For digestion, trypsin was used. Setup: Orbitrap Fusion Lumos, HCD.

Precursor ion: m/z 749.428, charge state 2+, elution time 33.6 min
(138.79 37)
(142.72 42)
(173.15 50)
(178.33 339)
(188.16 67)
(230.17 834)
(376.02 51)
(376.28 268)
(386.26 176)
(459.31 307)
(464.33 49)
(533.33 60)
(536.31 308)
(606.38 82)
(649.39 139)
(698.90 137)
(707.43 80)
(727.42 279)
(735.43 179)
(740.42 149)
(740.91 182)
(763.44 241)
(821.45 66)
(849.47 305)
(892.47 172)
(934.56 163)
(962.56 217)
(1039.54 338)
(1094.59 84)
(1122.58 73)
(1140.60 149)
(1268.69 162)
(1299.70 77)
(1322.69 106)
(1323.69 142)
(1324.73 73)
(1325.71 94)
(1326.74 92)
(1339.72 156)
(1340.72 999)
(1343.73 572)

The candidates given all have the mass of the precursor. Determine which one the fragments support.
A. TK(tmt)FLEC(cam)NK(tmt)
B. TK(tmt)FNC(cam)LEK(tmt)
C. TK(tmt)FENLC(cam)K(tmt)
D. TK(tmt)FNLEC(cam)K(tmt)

C, peptide TK(tmt)FENLC(cam)K(tmt). Number of matched b and y ions: 7 for A, 7 for B, 13 for C and 9 for D.

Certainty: secure, 99%
Annotation:
| m/z | ion |
|---|---|
| 230.17 | intact tag |
| 376.28 | y1 |
| 459.31 | b2 |
| 536.31 | y2 |
| 606.38 | b3 |
| 649.39 | y3 |
| 698.90 | y7++ |
| 707.43 | a4 |
| 735.43 | b4 |
| 740.42 | p-H2O++ |
| 740.91 | p-NH3++ |
| 763.44 | y4 |
| 849.47 | b5 |
| 892.47 | y5 |
| 934.56 | a6 |
| 962.56 | b6 |
| 1039.54 | y6 |
| 1094.59 | a7 |
| 1122.58 | b7 |